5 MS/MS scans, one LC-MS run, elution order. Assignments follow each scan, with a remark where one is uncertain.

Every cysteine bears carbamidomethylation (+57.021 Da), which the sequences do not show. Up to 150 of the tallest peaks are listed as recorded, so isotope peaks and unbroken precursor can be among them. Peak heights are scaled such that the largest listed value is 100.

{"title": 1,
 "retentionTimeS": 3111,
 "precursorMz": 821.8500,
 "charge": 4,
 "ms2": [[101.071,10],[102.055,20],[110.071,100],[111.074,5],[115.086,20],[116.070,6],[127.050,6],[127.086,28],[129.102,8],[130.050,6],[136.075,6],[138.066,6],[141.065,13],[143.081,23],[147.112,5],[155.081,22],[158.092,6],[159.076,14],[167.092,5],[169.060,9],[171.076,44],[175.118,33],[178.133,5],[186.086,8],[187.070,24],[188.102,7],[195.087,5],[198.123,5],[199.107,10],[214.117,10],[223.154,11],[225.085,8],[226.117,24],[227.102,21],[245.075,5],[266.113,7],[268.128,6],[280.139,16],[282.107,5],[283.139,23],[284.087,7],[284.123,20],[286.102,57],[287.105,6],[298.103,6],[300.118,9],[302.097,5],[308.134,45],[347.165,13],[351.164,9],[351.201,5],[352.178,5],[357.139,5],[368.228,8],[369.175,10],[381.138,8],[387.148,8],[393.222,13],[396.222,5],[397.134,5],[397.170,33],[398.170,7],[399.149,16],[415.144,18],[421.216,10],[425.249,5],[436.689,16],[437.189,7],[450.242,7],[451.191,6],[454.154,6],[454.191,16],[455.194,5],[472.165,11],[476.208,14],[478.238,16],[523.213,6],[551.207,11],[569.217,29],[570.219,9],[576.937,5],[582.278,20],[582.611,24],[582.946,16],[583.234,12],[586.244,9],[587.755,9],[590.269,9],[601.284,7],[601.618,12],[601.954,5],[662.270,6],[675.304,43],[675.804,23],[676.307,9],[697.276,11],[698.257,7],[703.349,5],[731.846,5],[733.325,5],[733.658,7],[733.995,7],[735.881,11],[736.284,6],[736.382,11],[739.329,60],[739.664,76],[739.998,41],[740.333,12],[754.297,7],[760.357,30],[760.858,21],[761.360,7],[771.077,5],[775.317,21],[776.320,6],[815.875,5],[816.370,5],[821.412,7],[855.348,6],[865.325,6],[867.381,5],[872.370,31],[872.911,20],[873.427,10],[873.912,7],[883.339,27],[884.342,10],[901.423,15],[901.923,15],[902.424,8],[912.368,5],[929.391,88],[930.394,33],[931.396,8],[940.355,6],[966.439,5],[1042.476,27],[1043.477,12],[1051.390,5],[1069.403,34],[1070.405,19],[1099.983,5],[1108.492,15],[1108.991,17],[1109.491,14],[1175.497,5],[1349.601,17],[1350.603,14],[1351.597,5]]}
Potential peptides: {"GEP[Oxidation]GPEGDQGEP[Oxidation]GDEGPQGLP[Oxidation]GHIGPP[Oxidation]GEEGDR": "65%", "GEPGP[Oxidation]EGDQGEP[Oxidation]GDEGPQGLP[Oxidation]GHIGPP[Oxidation]GEEGDR": "5%", "something unlisted": "30%"}
Neutral mass: 3283.371 Da
Interpreted peaks (best match): 175.118 [y1 +R], 347.165 [y3 +GD], 476.208 [y4 +E], 662.270 [y6 +GE], 775.317 [y7 +P[Oxidation]], 872.370 [y8 +P], 436.689 [y8 2+], 929.391 [y9 +G], 1042.476 [y10 +I], 590.269 [y11 2+ +H], 1349.601 [y13 +P[Oxidation]G], 675.304 [y13 2+], 731.846 [y14 2+ +L], 760.357 [y15 2+ +G], 872.911 [y17 2+ +PQ], 582.278 [y17 3+], 901.423 [y18 2+ +G], 601.284 [y18 3+], 1108.492 [y22 2+], 739.329 [y22 3+], 187.070 [b2 +GE], 300.118 [b3 +P[Oxidation]], 357.139 [b4 +G], 454.191 [b5 +P], 583.234 [b6 +E], 883.339 [b9 +GDQ], 940.355 [b10 +G], 1069.403 [b11 +E], 158.092 [y1-NH3], 855.348 [y8-NH3], 912.368 [y9-NH3], 815.875 [y16-NH3 2+], 1099.983 [y22-NH3 2+], 169.060 [b2-H2O], 282.107 [b3-H2O], 865.325 [b9-H2O], 1051.390 [b11-H2O], 159.076 [a2], 127.086 [int(GP-CO)], 143.081 [int(P[Oxidation]G-CO)], 155.081 [int(GP)], 167.092 [int(GH-CO)], 171.076 [int(P[Oxidation]G)], 186.086 [int(QG)], 195.087 [int(GH)], 198.123 [int(PQ-CO)], 199.107 [int(PE-CO)], 226.117 [int(PQ)], 227.102 [int(PE)], 245.075 [int(DE)], 266.113 [int(GPE-H2O)], 268.128 [int(P[Oxidation]GP)], 283.139 [int(GPQ)], 284.087 [int(EGD-H2O)], 284.123 [int(GPE)], 286.102 [int(P[Oxidation]GD)], 302.097 [int(EGD)], 308.134 [int(P[Oxidation]GH)], 396.222 [int(PQGL)], 397.170 [int(EP[Oxidation]GP)], 399.149 [int(PEGD)], 415.144 [int(EP[Oxidation]GD)], 421.216 [int(LP[Oxidation]GH)], 472.165 [int(P[Oxidation]GDEG)], 478.238 [int(P[Oxidation]GHIG)], 569.217 [int(P[Oxidation]GPEGD)], 101.071 [immonium Q], 102.055 [immonium E], 110.071 [immonium H], 111.074 [immonium H isotope], 287.105 [int(P[Oxidation]GD) isotope], 398.170 [int(EP[Oxidation]GP) isotope], 437.189 [y8 2+ isotope], 455.194 [b5 isotope], 570.219 [int(P[Oxidation]GPEGD) isotope], 582.611 [y17 3+ isotope], 582.946 [y17 3+ 2nd isotope], 601.618 [y18 3+ isotope], 601.954 [y18 3+ 2nd isotope], 675.804 [y13 2+ isotope], 676.307 [y13 2+ 2nd isotope], 739.664 [y22 3+ isotope], 739.998 [y22 3+ 2nd isotope], 740.333 [y22 3+ 3rd isotope], 760.858 [y15 2+ isotope], 761.360 [y15 2+ 2nd isotope], 776.320 [y7 isotope], 816.370 [y16-NH3 2+ isotope], 884.342 [b9 isotope], 901.923 [y18 2+ isotope], 902.424 [y18 2+ 2nd isotope], 930.394 [y9 isotope], 931.396 [y9 2nd isotope], 1043.477 [y10 isotope], 1070.405 [b11 isotope], 1108.991 [y22 2+ isotope], 1109.491 [y22 2+ 2nd isotope], 1350.603 [y13 isotope], 1351.597 [y13 2nd isotope]

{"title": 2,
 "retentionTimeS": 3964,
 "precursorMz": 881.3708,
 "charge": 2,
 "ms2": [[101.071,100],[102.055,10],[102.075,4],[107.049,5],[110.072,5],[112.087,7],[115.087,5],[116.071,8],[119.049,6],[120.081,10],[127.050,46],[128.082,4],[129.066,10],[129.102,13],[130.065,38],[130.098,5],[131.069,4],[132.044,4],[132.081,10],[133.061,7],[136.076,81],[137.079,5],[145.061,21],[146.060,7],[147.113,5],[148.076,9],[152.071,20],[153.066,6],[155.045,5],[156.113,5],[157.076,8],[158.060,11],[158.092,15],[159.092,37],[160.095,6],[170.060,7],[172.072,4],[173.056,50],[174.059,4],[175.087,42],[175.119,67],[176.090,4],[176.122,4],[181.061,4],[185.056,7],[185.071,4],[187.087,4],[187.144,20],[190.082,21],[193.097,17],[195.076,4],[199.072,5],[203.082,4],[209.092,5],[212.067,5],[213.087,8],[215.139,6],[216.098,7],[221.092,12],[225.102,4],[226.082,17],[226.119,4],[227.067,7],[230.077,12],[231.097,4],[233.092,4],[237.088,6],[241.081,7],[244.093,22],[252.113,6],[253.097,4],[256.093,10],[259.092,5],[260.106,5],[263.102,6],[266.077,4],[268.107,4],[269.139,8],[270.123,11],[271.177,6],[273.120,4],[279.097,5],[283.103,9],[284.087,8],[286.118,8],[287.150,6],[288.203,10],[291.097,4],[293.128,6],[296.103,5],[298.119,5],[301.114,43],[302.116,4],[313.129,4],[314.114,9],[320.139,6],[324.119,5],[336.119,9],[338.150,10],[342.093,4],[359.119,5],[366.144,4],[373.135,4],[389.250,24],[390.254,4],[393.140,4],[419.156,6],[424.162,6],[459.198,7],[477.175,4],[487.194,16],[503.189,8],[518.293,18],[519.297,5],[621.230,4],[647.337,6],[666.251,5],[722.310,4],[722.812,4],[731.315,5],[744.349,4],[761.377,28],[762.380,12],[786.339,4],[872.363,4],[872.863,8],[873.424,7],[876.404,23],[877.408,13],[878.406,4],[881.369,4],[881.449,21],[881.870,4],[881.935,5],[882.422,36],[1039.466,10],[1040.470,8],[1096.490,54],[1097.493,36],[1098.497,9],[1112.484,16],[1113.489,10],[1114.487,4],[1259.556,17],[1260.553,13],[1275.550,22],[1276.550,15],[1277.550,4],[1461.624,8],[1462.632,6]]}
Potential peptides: {"GDQW[Oxidation]YGYDNEETIR": "70%", "something unlisted": "30%"}
Neutral mass: 1760.727 Da
Interpreted peaks: 175.119 [y1 +R], 288.203 [y2 +I], 389.250 [y3 +T], 518.293 [y4 +E], 647.337 [y5 +E], 761.377 [y6 +N], 876.404 [y7 +D], 1039.466 [y8 +Y], 1096.490 [y9 +G], 1259.556 [y10 +Y], 1461.624 [y11 +W[Oxidation]], 731.315 [y11 2+], 173.056 [b2 +GD], 301.114 [b3 +Q], 503.189 [b4 +W[Oxidation]], 666.251 [b5 +Y], 158.092 [y1-NH3], 271.177 [y2-NH3], 744.349 [y6-NH3], 722.310 [y11-H2O 2+], 786.339 [y12-H2O 2+], 155.045 [b2-H2O], 283.103 [b3-H2O], 284.087 [b3-NH3], 145.061 [a2], 273.120 [a3], 872.363 [p-H2O 2+], 872.863 [p-NH3 2+], 881.369 [p 2+], 187.144 [int(TI-CO)], 193.097 [int(YG-CO)], 213.087 [int(ET-H2O)], 215.139 [int(TI)], 216.098 [int(DQ-CO)], 221.092 [int(YG)], 230.077 [int(DN)], 231.097 [int(ET)], 241.081 [int(EE-H2O)], 244.093 [int(DQ)], 259.092 [int(EE)], 279.097 [int(YD)], 336.119 [int(GYD)], 338.150 [int(W[Oxidation]Y-CO)], 359.119 [int(DNE)], 366.144 [int(W[Oxidation]Y)], 373.135 [int(NEE)], 393.140 [int(YDN)], 101.071 [immonium Q], 102.055 [immonium E], 112.087 [immonium R-NH3], 136.076 [immonium Y], 159.092 [immonium W], 102.075 [immonium Q isotope], 137.079 [immonium Y isotope], 160.095 [immonium W isotope], 174.059 [b2 isotope], 176.122 [y1 isotope], 302.116 [b3 isotope], 390.254 [y3 isotope], 519.297 [y4 isotope], 722.812 [y11-H2O 2+ isotope], 762.380 [y6 isotope], 877.408 [y7 isotope], 878.406 [y7 2nd isotope], 881.870 [p 2+ isotope], 1040.470 [y8 isotope], 1097.493 [y9 isotope], 1098.497 [y9 2nd isotope], 1260.553 [y10 isotope], 1462.632 [y11 isotope]

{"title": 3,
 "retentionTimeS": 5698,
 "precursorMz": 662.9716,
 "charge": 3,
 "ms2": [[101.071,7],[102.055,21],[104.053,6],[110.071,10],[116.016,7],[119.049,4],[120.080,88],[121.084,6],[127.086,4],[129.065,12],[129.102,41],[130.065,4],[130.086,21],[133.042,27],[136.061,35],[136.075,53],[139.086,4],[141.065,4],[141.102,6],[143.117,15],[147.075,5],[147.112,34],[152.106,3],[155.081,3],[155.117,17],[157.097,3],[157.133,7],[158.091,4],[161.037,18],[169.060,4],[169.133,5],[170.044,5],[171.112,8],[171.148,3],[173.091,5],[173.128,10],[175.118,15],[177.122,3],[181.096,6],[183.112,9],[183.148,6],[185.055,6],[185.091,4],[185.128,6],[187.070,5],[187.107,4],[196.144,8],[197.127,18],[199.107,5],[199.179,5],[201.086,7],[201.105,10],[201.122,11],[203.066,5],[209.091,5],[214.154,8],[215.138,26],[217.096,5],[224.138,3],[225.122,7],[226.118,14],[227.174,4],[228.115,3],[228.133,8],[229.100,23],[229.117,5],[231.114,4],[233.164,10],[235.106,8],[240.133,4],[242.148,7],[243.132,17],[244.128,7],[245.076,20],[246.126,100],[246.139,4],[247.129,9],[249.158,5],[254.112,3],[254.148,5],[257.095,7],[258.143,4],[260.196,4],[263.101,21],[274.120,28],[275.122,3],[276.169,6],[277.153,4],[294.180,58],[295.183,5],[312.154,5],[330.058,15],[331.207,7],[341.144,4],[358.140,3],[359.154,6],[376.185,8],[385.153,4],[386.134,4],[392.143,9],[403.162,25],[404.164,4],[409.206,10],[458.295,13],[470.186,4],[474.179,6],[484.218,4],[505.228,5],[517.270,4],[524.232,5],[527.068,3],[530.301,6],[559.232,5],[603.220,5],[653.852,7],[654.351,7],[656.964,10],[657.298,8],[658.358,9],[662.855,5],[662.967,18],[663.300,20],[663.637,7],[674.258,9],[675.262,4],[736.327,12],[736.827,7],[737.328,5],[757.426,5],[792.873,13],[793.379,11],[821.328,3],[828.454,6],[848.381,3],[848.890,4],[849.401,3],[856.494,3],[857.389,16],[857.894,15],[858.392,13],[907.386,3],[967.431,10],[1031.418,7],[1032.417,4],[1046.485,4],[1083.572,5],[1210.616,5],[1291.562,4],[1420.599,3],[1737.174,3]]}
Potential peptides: {"CLELFDEIAEDKDN[Deamidated]FK": "99%"}
Precursor mass error: +0.1 ppm | Bond coverage: 9 of 15 | Neutral mass: 1985.893 Da | Order not fixed by the main ion series: C1-L2, F5-E7, A9-K12
Interpreted peaks: 147.112 [y1 +K], 294.180 [y2 +F], 409.206 [y3 +N[Deamidated]], 524.232 [y4 +D], 967.431 [y8], 484.218 [y8 2+], 736.327 [y12 2+], 792.873 [y13 2+ +L], 857.389 [y14 2+ +E], 274.120 [b2 +CL], 403.162 [b3 +E], 907.386 [b7], 129.102 [y1-H2O], 130.086 [y1-NH3], 276.169 [y2-H2O], 277.153 [y2-NH3], 848.381 [y14-H2O 2+], 385.153 [b3-H2O], 133.042 [a1], 246.126 [a2], 656.964 [p-H2O 3+], 662.967 [p 3+], 359.154 [int(DKD)], 376.185 [int(LFD)], 392.143 [int(FDE)], 474.179 [int(DKDN[Deamidated])], 505.228 [int(ELFD)], 102.055 [immonium E], 120.080 [immonium F], 121.084 [immonium F isotope], 247.129 [a2 isotope], 275.122 [b2 isotope], 295.183 [y2 isotope], 404.164 [b3 isotope], 657.298 [p-H2O 3+ isotope], 663.300 [p 3+ isotope], 663.637 [p 3+ 2nd isotope], 736.827 [y12 2+ isotope], 737.328 [y12 2+ 2nd isotope], 793.379 [y13 2+ isotope], 848.890 [y14-H2O 2+ isotope], 857.894 [y14 2+ isotope], 858.392 [y14 2+ 2nd isotope]

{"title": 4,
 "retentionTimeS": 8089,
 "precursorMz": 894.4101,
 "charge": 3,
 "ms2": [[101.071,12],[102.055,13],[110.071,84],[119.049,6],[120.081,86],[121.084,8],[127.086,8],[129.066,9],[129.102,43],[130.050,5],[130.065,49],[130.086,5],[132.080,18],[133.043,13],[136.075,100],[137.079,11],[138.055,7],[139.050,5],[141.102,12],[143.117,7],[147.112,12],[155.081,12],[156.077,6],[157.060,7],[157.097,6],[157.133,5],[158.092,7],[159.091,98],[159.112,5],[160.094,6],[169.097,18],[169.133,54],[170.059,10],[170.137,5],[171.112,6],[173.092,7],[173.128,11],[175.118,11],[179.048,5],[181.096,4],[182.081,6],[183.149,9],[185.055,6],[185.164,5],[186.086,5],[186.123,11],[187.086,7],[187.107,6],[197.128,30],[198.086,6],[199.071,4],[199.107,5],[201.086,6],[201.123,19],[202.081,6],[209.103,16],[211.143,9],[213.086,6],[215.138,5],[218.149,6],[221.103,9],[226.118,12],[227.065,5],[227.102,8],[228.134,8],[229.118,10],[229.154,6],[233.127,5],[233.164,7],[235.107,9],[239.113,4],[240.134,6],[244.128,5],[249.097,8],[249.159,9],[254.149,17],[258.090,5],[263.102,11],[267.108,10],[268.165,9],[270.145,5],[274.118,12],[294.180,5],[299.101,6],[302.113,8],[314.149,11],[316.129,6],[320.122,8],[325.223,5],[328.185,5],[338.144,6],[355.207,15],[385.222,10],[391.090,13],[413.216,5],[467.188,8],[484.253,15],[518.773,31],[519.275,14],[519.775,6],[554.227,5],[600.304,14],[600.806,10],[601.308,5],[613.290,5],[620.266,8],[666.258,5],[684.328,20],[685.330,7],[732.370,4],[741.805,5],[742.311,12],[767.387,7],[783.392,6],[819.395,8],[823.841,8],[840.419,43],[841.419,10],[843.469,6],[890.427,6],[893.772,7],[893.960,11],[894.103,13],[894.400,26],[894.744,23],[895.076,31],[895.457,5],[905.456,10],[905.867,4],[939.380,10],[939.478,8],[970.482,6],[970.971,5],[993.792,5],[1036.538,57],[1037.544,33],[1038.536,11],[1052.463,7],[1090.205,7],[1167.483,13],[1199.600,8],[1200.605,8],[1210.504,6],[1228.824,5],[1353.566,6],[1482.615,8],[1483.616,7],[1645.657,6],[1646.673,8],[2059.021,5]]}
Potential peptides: {"KN[Deamidated]NFDGFDLDWEYPVGVAEEHAK": "65%", "KNN[Deamidated]FDGFDLDWEYPVGVAEEHAK": "30%"}
Neutral mass: 2680.208 Da
Interpreted peaks (best match): 147.112 [y1 +K], 218.149 [y2 +A], 355.207 [y3 +H], 484.253 [y4 +E], 613.290 [y5 +E], 684.328 [y6 +A], 783.392 [y7 +V], 840.419 [y8 +G], 939.478 [y9 +V], 1036.538 [y10 +P], 518.773 [y10 2+], 1199.600 [y11 +Y], 600.304 [y11 2+], 244.128 [b2 +KN[Deamidated]], 620.266 [b5 +NFD], 939.380 [b8 +GFD], 1052.463 [b9 +L], 1167.483 [b10 +D], 1353.566 [b11 +W], 1482.615 [b12 +E], 741.805 [b12 2+], 129.102 [y1-H2O], 130.086 [y1-NH3], 201.123 [y2-NH3], 226.118 [b2-H2O], 227.102 [b2-NH3], 894.400 [p 3+], 143.117 [int(VA-CO)], 157.097 [int(VG)], 169.133 [int(PV-CO)], 171.112 [int(VA)], 173.092 [int(AE-CO)], 197.128 [int(PV)], 201.086 [int(AE)], 209.103 [int(HA)], 228.134 [int(GVA)], 229.118 [int(DL)], 235.107 [int(FD-CO)], 239.113 [int(EH-CO)], 249.097 [int(EH-H2O)], 254.149 [int(PVG)], 263.102 [int(FD)], 267.108 [int(EH)], 274.118 [int(DW-CO)], 302.113 [int(DW)], 316.129 [int(WE)], 320.122 [int(FDG)], 338.144 [int(EHA)], 467.188 [int(FDGF)], 102.055 [immonium E], 110.071 [immonium H], 120.081 [immonium F], 136.075 [immonium Y], 159.091 [immonium W], 121.084 [immonium F isotope], 137.079 [immonium Y isotope], 160.094 [immonium W isotope], 170.137 [int(PV-CO) isotope], 519.275 [y10 2+ isotope], 519.775 [y10 2+ 2nd isotope], 600.806 [y11 2+ isotope], 601.308 [y11 2+ 2nd isotope], 685.330 [y6 isotope], 841.419 [y8 isotope], 1037.544 [y10 isotope], 1200.605 [y11 isotope], 1483.616 [b12 isotope]

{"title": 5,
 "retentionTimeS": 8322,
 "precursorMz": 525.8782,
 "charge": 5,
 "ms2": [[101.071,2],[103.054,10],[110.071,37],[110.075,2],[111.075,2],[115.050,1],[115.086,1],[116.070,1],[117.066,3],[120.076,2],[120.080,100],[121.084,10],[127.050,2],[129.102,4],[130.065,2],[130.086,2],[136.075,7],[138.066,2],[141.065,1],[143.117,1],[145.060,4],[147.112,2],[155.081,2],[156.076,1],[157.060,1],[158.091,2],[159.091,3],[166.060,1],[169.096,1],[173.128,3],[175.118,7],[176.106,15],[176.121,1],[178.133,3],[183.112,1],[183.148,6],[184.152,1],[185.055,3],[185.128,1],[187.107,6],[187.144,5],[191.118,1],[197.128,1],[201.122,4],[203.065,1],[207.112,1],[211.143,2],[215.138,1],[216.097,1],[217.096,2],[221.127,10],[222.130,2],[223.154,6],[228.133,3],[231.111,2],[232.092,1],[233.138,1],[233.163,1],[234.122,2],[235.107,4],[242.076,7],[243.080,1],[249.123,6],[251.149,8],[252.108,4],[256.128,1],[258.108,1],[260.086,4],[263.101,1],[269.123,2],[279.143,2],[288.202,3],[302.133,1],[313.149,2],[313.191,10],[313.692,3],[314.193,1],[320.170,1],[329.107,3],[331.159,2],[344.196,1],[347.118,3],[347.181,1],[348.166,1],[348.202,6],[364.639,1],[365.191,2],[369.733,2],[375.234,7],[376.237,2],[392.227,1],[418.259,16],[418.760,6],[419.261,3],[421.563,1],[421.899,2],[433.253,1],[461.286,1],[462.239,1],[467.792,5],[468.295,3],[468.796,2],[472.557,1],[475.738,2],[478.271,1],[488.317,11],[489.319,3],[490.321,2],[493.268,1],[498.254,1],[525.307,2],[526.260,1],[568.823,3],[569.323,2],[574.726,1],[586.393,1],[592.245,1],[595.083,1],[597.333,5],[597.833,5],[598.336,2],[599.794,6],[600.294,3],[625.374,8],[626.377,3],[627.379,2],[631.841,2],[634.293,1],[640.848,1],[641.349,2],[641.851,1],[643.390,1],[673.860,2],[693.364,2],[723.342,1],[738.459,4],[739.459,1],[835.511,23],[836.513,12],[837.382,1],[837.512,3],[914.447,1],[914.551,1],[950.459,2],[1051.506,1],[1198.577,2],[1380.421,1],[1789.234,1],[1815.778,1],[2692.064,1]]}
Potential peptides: {"FTINLHNTAADFSGSDVPLHISIR": "90%"}
Precursor mass error: +7.6 ppm | Bond coverage: 13 of 23 | Neutral mass: 2624.355 Da | Order not fixed by the main ion series: F1-T2, I3-D11, S15-D16
Interpreted peaks: 175.118 [y1 +R], 288.202 [y2 +I], 375.234 [y3 +S], 488.317 [y4 +I], 625.374 [y5 +H], 313.191 [y5 2+], 738.459 [y6 +L], 369.733 [y6 2+], 835.511 [y7 +P], 418.259 [y7 2+], 467.792 [y8 2+ +V], 568.823 [y10 2+ +SD], 597.333 [y11 2+ +G], 640.848 [y12 2+ +S], 249.123 [b2 +FT], 1198.577 [b11], 599.794 [b11 2+], 158.091 [y1-NH3], 631.841 [y12-H2O 2+], 231.111 [b2-H2O], 344.196 [b3-H2O], 462.239 [b8-H2O 2+], 498.254 [b9-NH3 2+], 837.382 [b16-H2O 2+], 221.127 [a2], 117.066 [int(SG-CO)], 127.050 [int(SG-H2O)], 145.060 [int(SG)], 173.128 [int(IS-CO)], 183.112 [int(IS-H2O)], 183.148 [int(PL-CO)], 185.055 [int(SD-H2O)], 187.144 [int(TI-CO)], 197.128 [int(VP)], 201.122 [int(IS)], 203.065 [int(SD)], 207.112 [int(FS-CO)], 211.143 [int(PL)], 215.138 [int(TI)], 216.097 [int(NT)], 217.096 [int(FS-H2O)], 223.154 [int(LH-CO)], 228.133 [int(IN)], 232.092 [int(SGS)], 235.107 [int(FS)], 242.076 [int(GSD-H2O)], 251.149 [int(LH)], 252.108 [int(HN)], 258.108 [int(AAD)], 260.086 [int(GSD)], 263.101 [int(DF)], 302.133 [int(SDV)], 347.118 [int(SGSD)], 348.202 [int(PLH)], 365.191 [int(NLH)], 461.286 [int(PLHI)], 478.271 [int(INLH)], 110.071 [immonium H], 120.080 [immonium F], 111.075 [immonium H isotope], 121.084 [immonium F isotope], 176.121 [y1 isotope], 184.152 [int(PL-CO) isotope], 222.130 [a2 isotope], 243.080 [int(GSD-H2O) isotope], 313.692 [y5 2+ isotope], 314.193 [y5 2+ 2nd isotope], 376.237 [y3 isotope], 418.760 [y7 2+ isotope], 419.261 [y7 2+ 2nd isotope], 468.295 [y8 2+ isotope], 468.796 [y8 2+ 2nd isotope], 489.319 [y4 isotope], 490.321 [y4 2nd isotope], 569.323 [y10 2+ isotope], 597.833 [y11 2+ isotope], 598.336 [y11 2+ 2nd isotope], 600.294 [b11 2+ isotope], 626.377 [y5 isotope], 627.379 [y5 2nd isotope], 641.349 [y12 2+ isotope], 641.851 [y12 2+ 2nd isotope], 739.459 [y6 isotope], 836.513 [y7 isotope], 837.512 [y7 2nd isotope]

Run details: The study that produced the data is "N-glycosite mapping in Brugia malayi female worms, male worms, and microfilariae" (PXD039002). Organism of origin: Brugia malayi. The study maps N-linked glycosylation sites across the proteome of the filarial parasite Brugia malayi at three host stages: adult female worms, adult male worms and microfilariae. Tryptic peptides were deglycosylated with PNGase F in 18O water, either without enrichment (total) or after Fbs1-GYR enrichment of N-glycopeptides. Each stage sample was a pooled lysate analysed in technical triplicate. Protein cleavage by trypsin. Fragment spectra were generated by HCD and measured on Q Exactive.